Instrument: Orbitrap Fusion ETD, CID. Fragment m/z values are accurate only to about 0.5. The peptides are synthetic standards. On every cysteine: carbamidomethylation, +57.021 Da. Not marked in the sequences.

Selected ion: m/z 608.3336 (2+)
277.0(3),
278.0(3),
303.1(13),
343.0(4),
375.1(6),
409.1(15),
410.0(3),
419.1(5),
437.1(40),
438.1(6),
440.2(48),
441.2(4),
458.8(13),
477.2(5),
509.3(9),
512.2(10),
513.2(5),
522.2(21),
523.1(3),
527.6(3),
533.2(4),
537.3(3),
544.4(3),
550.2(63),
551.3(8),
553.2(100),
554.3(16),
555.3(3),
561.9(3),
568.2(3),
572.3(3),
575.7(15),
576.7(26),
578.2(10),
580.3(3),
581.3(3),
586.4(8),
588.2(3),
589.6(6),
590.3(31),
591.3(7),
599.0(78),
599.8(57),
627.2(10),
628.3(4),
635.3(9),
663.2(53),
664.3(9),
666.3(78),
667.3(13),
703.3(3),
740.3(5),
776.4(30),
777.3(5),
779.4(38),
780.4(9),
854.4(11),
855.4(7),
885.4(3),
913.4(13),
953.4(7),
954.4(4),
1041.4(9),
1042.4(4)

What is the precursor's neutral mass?
1214.653 Da, obtained as 2 × (m/z − 1.00728).

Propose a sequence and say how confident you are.
(-17.03)-QSTHLILHQR, 0.99

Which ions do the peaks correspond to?
303.1 [y2] | 440.2 [y3] | 553.2 [y4] | 666.3 [y5] | 779.4 [y6] | 458.8 [y7^2] | 509.3 [y8^2] | 437.1 [b4] | 550.2 [b5] | 663.2 [b6] | 776.4 [b7] | 913.4 [b8] | 1041.4 [b9] | 419.1 [b4-H2O] | 533.2 [b5-NH3] | 409.1 [a4] | 522.2 [a5] | 635.3 [a6] | 885.4 [a8] | 599.0 [precursor-H2O^2] | 438.1 [b4 iso1] | 441.2 [y3 iso1] | 551.3 [b5 iso1] | 554.3 [y4 iso1] | 664.3 [b6 iso1] | 667.3 [y5 iso1] | 777.3 [b7 iso1] | 780.4 [y6 iso1] | 1042.4 [b9 iso1]

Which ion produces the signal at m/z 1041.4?
m/z 1041.4, ion b9, the first 9 residues (QSTHLILHQ), charge 1+.

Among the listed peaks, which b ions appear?
b4, b5, b6, b7, b8 and b9.